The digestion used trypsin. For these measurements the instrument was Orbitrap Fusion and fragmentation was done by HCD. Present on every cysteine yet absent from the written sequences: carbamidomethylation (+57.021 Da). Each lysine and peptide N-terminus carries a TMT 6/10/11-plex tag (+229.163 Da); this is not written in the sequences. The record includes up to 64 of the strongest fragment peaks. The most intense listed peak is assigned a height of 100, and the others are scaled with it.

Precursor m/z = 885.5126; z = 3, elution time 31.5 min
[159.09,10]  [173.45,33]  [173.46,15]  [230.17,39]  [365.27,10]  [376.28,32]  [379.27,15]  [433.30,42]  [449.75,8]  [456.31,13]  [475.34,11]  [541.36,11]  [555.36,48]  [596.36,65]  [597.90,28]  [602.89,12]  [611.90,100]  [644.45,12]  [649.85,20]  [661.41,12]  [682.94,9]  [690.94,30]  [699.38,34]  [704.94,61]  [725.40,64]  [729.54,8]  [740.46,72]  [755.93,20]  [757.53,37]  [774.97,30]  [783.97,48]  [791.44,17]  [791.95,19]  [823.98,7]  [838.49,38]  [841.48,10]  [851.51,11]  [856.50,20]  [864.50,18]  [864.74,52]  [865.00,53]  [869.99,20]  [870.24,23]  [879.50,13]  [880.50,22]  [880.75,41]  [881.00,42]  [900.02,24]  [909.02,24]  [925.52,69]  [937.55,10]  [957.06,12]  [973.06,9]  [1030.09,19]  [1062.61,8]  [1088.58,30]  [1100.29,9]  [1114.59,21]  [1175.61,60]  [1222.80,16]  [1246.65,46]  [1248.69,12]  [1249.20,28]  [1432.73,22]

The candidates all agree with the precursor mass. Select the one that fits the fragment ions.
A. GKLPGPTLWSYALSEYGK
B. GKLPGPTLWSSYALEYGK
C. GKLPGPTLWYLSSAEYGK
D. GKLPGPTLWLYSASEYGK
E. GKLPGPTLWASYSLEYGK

E: GKLPGPTLWASYSLEYGK.

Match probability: 99%
Interpreted peaks: 376.28 [y(1) +K] | 433.30 [y(2) +G] | 596.36 [y(3) +Y] | 725.40 [y(4) +E] | 838.49 [y(5) +L] | 925.52 [y(6) +S] | 1088.58 [y(7) +Y] | 1175.61 [y(8) +S] | 1246.65 [y(9) +A] | 1432.73 [y(10) +W] | 644.45 [b(2) +GK] | 757.53 [b(3) +L] | 379.27 [b(3)++] | 456.31 [b(5)++ +PG] | 555.36 [b(7)++ +PT] | 1222.80 [b(8) +L] | 611.90 [b(8)++] | 704.94 [b(9)++ +W] | 740.46 [b(10)++ +A] | 783.97 [b(11)++ +S] | 909.02 [b(13)++ +YS] | 1030.09 [b(15)++ +LE] | 602.89 [b(8)-H2O++] | 774.97 [b(11)-H2O++] | 856.50 [b(12)-H2O++] | 900.02 [b(13)-H2O++] | 729.54 [a(3)] | 879.50 [prec-H2O+++] | 159.09 [imm. W] | 230.17 [cleaved tag]